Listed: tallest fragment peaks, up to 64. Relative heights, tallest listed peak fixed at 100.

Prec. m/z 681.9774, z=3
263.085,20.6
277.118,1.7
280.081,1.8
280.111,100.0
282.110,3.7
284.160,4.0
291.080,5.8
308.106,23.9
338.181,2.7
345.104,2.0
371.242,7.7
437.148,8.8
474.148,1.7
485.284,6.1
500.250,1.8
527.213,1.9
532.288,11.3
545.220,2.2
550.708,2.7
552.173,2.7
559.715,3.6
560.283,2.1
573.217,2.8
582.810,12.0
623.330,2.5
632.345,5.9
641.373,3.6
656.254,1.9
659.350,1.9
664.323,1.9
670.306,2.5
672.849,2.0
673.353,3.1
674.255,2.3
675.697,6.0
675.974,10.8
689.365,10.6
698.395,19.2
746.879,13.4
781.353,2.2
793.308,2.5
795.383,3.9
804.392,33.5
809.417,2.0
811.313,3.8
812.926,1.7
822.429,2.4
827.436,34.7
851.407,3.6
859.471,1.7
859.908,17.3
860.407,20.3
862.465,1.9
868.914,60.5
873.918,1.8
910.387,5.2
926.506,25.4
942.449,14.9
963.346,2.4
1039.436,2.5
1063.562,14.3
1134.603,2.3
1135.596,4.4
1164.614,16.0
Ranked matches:
1) C[Carbamidomethyl]FEDDNVTHVEGGVNPVR | near certain
Elemental formula: C85H130N26O31S
Monoisotopic mass: 2042.9116 Da
Precursor error: -0.6 ppm
Intensity explained: 82%
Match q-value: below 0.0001
Organism: Myxococcus xanthus
Order not shown by the fragments: G13-V14, P16-R18
Ions assigned: y3 at 371.242 | y4 at 485.284 | y6 at 641.373 | y7 at 698.395 | y8 at 827.436 | y9 at 926.506 | y10 at 1063.562 | y10++ at 532.288 | y11 at 1164.614 | y11++ at 582.810 | y12++ at 632.345 | y13++ at 689.365 | y14++ at 746.879 | y15++ at 804.392 | y16++ at 868.914 | y17++ at 942.449 | b2 at 308.106 | b3 at 437.148 | b4 at 552.173 | b9++ at 559.715 | y15-H2O++ at 795.383 | y16-H2O++ at 859.908 | y16-NH3++ at 860.407 | b8-H2O at 963.346 | b9-H2O++ at 550.708 | a2 at 280.111 | precursor-H2O+++ at 675.974 | FE internal at 277.118 | VTH internal at 338.181 | DDN internal at 345.104 | EDDN internal at 474.148

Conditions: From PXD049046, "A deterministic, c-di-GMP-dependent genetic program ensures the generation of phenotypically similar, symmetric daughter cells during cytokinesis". Sample species: Myxococcus xanthus. Recorded for this sample: material: cells; treatment: biotin 100 µM and cephalexin 35 µg/ml; time: 4 h; medium: 1% CTT liquid medium; extract: streptavidin enrichment of biotinylated proteins, on-bead tryptic digest. Proteins were digested with trypsin. Measured on Orbitrap Exploris 480 (HCD).